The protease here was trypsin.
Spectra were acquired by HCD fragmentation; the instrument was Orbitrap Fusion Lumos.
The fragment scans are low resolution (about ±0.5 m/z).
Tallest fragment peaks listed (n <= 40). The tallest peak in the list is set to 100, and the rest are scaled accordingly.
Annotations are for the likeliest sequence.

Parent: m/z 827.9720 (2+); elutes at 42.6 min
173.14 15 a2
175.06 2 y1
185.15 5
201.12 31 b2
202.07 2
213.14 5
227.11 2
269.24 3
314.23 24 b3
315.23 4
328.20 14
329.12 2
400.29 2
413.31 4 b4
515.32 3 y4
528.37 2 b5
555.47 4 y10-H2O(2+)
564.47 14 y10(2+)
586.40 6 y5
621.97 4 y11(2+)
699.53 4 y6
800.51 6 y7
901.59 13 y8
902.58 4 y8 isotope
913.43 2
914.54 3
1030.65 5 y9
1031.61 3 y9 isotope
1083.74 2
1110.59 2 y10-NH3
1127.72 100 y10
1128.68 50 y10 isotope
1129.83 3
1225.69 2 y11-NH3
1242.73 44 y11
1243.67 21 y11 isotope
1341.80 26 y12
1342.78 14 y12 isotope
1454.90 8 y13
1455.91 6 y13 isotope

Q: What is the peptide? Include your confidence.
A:
1) TVIVDPETTLANLIR [very strong]

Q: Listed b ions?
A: b2, b3, b4 and b5.